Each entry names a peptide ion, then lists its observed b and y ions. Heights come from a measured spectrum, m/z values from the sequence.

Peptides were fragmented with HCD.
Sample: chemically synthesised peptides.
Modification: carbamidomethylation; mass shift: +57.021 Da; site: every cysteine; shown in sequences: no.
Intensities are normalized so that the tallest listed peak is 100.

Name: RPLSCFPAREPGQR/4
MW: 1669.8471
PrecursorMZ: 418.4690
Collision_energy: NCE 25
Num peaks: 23
175.12 2 y1
184.13 1 b3(2+)
227.64 1 b4(2+)
229.13 1 y4(2+)
254.16 2 b2
304.17 8 y8(3+)
307.66 1 b5(2+)
353.19 1 y9(3+)
360.20 1 y3
367.25 3 b3
371.70 1 y6(2+)
381.19 1 b6(2+)
406.53 1 y10(3+)
407.22 4 y7(2+)
454.28 3 b4
455.75 100 y8(2+)
457.25 4 y4
529.28 10 y9(2+)
607.81 1 b10(2+)
609.30 3 y10(2+)
614.31 21 b5
652.81 1 y11(2+)
761.38 1 b6

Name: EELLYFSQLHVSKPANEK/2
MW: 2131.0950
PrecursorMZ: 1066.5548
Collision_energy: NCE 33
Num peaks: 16
147.11 4 y1
259.09 67 b2
372.18 81 b3
390.20 9 y3
461.24 6 y4
485.26 21 b4
558.29 100 y5
648.32 6 b5
669.36 5 y12(2+)
686.38 17 y6
773.42 33 y7
872.48 22 y8
1009.54 30 y9
1122.63 9 y10
1337.72 9 y12
1484.79 8 y13

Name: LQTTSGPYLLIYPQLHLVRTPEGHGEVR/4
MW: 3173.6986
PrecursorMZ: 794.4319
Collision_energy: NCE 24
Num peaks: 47
175.12 1 y1
242.15 100 b2
274.19 9 y2
343.20 19 b3
403.23 2 y3
444.25 4 b4
460.25 1 y4
496.27 2 y13(3+)
531.28 3 b5
533.96 1 y14(3+)
569.29 1 y10(2+)
588.30 3 b6
609.00 19 y16(3+)
618.83 3 y11(2+)
654.33 2 y6
663.35 14 y17(3+)
675.37 3 y12(2+)
685.35 1 b7
701.05 7 y18(3+)
738.74 12 y19(3+)
743.90 6 y13(2+)
776.44 6 y20(3+)
800.44 2 y14(2+)
830.79 1 y21(3+)
848.41 2 b8
863.14 21 y22(3+)
864.47 4 y15(2+)
882.15 22 y23(3+)
905.83 1 b24(3+)
911.16 18 y24(3+)
912.99 46 y16(2+)
913.50 43 b16(2+)
944.84 19 y25(3+)
961.50 4 b9
967.85 1 b26(3+)
978.53 63 y26(3+)
981.47 1 y9
994.53 34 y17(2+)
1051.07 27 y18(2+)
1074.58 3 b10
1107.61 18 y19(2+)
1164.15 5 y20(2+)
1187.67 2 b11
1245.68 1 y21(2+)
1294.21 2 y22(2+)
1322.72 1 y23(2+)
1366.24 2 y24(2+)

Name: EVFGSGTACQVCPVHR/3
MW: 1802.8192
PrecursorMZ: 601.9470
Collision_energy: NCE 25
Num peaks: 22
175.12 7 y1
229.12 21 b2
254.65 1 y4(2+)
312.18 4 y2
334.67 2 y5(2+)
411.25 1 y3
508.30 19 y4
520.24 13 b5
528.25 7 y8(2+)
563.77 9 y9(2+)
614.29 8 y10(2+)
642.80 40 y11(2+)
668.33 19 y5
678.31 2 b7
686.32 37 y12(2+)
714.83 89 y13(2+)
767.40 8 y6
788.36 100 y14(2+)
837.90 1 y15(2+)
895.46 5 y7
1055.49 6 y8
1126.52 1 y9

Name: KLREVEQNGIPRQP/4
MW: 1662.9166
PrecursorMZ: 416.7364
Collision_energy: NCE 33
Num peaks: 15
116.07 13 y1
242.19 3 b2
244.13 2 y2
249.15 7 y4(2+)
313.70 1 b5(2+)
352.19 2 b9(3+)
378.22 4 b6(2+)
400.23 15 y3
442.25 18 b7(2+)
497.28 100 y4
499.27 13 b8(2+)
519.77 5 y9(2+)
527.79 19 b9(2+)
626.40 2 b5
755.44 4 b6

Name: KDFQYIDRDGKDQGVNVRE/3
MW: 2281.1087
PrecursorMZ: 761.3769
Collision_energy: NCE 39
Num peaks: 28
148.06 3 y1
202.12 1 y3(2+)
244.13 38 b2
304.16 18 y2
391.20 9 b3
403.23 16 y3
517.27 20 y4
519.26 2 b4
551.29 3 y10(2+)
616.34 9 y5
673.36 35 y6
682.32 5 b5
686.85 46 y12(2+)
741.35 3 b12(2+)
744.36 10 y13(2+)
800.91 15 y14(2+)
801.42 100 y7
882.44 31 y15(2+)
883.43 6 b15(2+)
916.45 24 y8
946.47 13 y16(2+)
1020.00 23 y17(2+)
1044.54 3 y9
1077.51 20 y18(2+)
1101.56 22 y10
1181.56 3 b9
1216.59 9 y11
1238.58 10 b10

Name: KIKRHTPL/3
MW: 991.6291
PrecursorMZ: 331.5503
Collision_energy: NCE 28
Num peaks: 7
132.10 8 y1
229.15 100 y2
330.20 6 y3
332.22 7 b5(2+)
376.23 8 y6(2+)
382.75 15 b6(2+)
432.77 26 y7(2+)

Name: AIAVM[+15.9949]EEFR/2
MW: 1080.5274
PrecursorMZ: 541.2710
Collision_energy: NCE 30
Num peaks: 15
175.12 5 y1
185.13 44 b2
256.17 31 b3
322.19 10 y2
355.23 3 b4
364.16 12 y5(2+)
413.69 14 y6(2+)
449.21 9 y7(2+)
451.23 7 y3
505.75 3 y8(2+)
580.27 23 y4
727.31 62 y5
826.38 31 y6
897.41 100 y7
1010.50 1 y8

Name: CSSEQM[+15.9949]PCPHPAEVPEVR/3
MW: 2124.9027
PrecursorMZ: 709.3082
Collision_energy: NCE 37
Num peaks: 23
175.12 12 y1
248.07 17 b2
274.19 29 y2
335.10 7 b3
448.75 5 y8(2+)
464.14 4 b4
500.28 18 y4
517.27 6 y9(2+)
565.80 10 y10(2+)
592.20 1 b5
599.35 15 y5
645.82 5 y11(2+)
694.34 21 y12(2+)
728.39 8 y6
739.24 1 b6
767.86 5 y13(2+)
799.43 7 y7
896.48 100 y8
939.93 2 y16(2+)
1033.54 7 y9
1130.60 31 y10
1290.63 3 y11
1387.68 14 y12